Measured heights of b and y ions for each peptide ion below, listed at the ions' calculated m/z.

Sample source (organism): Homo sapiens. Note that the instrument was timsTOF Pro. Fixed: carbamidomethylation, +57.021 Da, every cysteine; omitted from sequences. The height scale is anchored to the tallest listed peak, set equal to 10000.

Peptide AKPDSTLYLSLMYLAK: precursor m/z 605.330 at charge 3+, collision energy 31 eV
313.173 <7271> = y5++
331.234 <6611> = y3
412.219 <5869> = b4
413.231 <5205> = y7++
494.297 <10000> = y4
600.299 <7852> = b6
625.338 <4380> = y5
713.383 <9258> = b7
738.422 <6777> = y6
825.454 <7109> = y7
876.446 <5122> = b8
938.538 <5869> = y8
989.530 <3635> = b9
1101.601 <4463> = y9

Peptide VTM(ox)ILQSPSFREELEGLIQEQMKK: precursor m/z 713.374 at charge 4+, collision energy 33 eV
348.159 <4871> = b3
406.248 <6665> = y3
461.243 <5811> = b4
534.307 <7349> = y4
574.327 <3760> = b5
663.349 <5811> = y5
791.408 <6582> = y6
904.492 <5898> = y7
1074.598 <5981> = y9
1075.052 <7437> = y18++
1195.623 <10000> = y20++
1203.640 <4443> = y10

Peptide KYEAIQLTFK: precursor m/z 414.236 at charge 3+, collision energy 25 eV
294.181 <10000> = y2
395.229 <7476> = y3
421.208 <8281> = b3
492.245 <8789> = b4
508.313 <5757> = y4
605.329 <4646> = b5
636.372 <5654> = y5
733.388 <6768> = b6

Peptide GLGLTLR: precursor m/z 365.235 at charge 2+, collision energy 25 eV
228.134 <4949> = b3
288.203 <3813> = y2
389.251 <3506> = y3
502.335 <6802> = y4
559.356 <10000> = y5

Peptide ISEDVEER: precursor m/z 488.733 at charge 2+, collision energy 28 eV
304.162 <5737> = y2
433.204 <5566> = y3
445.193 <2087> = b4
532.273 <5479> = y4
647.299 <7998> = y5
776.342 <6958> = y6
863.374 <10000> = y7

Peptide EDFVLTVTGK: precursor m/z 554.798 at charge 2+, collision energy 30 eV
204.134 <1781> = y2
245.077 <1614> = b2
305.182 <1781> = y3
392.145 <2189> = b3
404.250 <3914> = y4
491.214 <1392> = b4
505.298 <2783> = y5
618.382 <10000> = y6
717.451 <1781> = y7
864.519 <2263> = y8
905.461 <1094> = b8
979.546 <371> = y9